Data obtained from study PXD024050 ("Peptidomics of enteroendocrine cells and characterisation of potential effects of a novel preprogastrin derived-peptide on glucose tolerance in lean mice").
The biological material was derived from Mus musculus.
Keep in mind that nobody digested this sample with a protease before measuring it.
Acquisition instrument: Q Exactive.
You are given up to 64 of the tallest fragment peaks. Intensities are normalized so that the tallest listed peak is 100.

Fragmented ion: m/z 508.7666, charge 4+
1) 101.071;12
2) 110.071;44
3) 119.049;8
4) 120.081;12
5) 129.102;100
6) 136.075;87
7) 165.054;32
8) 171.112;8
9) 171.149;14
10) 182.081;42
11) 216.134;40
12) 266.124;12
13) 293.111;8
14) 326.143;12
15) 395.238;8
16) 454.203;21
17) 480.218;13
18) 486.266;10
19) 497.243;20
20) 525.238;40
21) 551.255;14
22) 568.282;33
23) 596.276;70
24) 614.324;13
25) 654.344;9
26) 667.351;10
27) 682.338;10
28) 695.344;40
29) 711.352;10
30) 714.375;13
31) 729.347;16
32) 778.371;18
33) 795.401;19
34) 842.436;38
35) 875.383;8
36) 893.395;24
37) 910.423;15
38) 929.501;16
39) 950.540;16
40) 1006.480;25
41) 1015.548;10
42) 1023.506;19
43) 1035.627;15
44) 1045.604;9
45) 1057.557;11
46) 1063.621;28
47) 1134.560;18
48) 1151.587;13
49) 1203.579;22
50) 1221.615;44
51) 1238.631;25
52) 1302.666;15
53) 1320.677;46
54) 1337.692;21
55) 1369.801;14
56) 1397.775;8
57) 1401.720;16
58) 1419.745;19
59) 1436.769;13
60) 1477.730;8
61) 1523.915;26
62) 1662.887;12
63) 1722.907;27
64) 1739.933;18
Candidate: STHQAAVVSKIDSRLEQY (confidence 0.99)
Chemical formula: C87H142N26O30; Share of listed intensity explained: 58%; Bonds covered: 11 of 17; Protein: Caldesmon 1 (Cald1, E9QA15); Location: 640-657; Order not shown by the fragments: S1-H3, S9-K10, S13-E16
Explained peaks: imm Q = 101.071, imm H = 110.071, imm Y = 136.075, AV internal = 171.112, y1 = 182.081, SK internal = 216.134, HQ internal = 266.124, y2-NH3 = 293.111, b3 = 326.143, b4 = 454.203, SRLE internal = 486.266, a5 = 497.243, b5 = 525.238, a6 = 568.282, b6 = 596.276, a7 = 667.351, b7 = 695.344, y6-NH3 = 778.371, y6 = 795.401, y7-NH3 = 893.395, y7 = 910.423, y8-NH3 = 1006.480, y8 = 1023.506, y10-NH3 = 1221.615, y10 = 1238.631, y11-NH3 = 1320.677, y11 = 1337.692, y12-NH3 = 1419.745, y12 = 1436.769, b16 = 1722.907